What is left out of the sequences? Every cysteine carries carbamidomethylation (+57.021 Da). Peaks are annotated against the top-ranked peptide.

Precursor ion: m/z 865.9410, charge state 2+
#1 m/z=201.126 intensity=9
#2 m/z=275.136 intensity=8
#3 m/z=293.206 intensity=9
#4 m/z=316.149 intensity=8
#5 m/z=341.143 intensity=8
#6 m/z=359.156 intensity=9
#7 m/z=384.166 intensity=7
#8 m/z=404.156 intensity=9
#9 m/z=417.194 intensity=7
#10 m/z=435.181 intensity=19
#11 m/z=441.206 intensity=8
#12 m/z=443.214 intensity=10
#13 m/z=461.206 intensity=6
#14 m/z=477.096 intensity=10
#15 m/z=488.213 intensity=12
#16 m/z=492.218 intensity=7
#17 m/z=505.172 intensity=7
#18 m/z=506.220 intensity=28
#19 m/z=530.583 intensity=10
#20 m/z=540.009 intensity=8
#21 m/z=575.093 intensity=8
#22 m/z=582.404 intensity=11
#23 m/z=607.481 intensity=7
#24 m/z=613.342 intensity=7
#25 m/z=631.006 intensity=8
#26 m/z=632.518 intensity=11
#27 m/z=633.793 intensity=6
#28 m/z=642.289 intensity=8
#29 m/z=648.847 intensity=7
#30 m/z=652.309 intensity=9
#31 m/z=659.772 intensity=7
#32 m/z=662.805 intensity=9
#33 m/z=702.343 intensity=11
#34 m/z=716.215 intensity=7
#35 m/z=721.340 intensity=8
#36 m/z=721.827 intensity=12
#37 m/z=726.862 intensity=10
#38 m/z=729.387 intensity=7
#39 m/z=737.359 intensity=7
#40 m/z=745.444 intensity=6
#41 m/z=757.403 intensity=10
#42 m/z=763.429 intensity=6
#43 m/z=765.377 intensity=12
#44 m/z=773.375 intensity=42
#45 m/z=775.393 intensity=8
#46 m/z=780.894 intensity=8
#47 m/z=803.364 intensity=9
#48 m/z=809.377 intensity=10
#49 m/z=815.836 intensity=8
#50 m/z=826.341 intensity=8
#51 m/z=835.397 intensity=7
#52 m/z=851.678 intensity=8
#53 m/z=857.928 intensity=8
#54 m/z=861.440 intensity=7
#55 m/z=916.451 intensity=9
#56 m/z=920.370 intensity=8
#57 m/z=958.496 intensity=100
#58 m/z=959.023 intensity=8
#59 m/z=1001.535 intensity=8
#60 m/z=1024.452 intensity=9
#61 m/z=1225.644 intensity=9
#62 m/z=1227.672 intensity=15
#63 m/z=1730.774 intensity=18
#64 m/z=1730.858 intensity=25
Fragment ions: 861.440 -> y9, 958.496 -> y10 +P, 1225.644 -> y13 +PGI, 613.342 -> y13 2+, 648.847 -> y14 2+ +A, 435.181 -> b4, 506.220 -> b5 +A, 773.375 -> b8 +PGI, 729.387 -> y7-H2O, 488.213 -> b5-H2O, 642.289 -> b7-H2O, 1730.858 -> precursor, 341.143 -> int. DAPG, 359.156 -> int. TADA
Call: FTADAPGIPGGLTAEGTR (60%)

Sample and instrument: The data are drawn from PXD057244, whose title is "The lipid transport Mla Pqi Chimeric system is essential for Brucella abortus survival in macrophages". The sample was taken from Brucella abortus. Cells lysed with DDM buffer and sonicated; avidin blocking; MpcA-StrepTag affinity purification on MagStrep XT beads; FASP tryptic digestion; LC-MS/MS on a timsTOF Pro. Conditions of this sample: material: cell lysate; extract: Strep-tag affinity pull-down of MpcA (MagStrep XT beads). The proteins were cleaved with trypsin. Spectra from timsTOF Pro.